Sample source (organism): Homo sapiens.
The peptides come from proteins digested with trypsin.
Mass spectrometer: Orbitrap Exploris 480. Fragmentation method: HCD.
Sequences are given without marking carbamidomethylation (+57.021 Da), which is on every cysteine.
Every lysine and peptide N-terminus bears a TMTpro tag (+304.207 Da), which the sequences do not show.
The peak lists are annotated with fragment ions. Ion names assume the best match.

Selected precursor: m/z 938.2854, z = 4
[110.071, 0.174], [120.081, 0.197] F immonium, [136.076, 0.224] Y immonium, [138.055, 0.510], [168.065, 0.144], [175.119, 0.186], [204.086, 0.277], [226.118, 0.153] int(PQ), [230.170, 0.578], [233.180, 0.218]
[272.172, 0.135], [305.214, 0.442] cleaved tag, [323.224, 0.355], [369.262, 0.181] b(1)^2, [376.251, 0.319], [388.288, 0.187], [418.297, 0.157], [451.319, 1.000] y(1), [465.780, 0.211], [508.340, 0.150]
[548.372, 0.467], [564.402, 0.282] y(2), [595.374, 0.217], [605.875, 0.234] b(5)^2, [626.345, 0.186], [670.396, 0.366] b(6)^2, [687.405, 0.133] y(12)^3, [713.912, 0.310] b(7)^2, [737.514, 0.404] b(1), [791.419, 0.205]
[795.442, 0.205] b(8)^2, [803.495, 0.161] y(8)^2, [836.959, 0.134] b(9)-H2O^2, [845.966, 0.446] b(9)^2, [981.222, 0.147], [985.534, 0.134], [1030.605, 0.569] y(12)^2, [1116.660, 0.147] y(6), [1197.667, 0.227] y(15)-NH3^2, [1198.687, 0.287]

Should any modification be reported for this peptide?
No modifications to list.

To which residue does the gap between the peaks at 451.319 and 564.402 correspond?
The gap comes to 113.083. The residue that fits is leucine or isoleucine (L/I), residue mass 113.084.

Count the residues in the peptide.
Number of residues: 21.

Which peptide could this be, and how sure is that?
#1 KPYNVESYTPQTQGKYEFILK | almost certain, 99%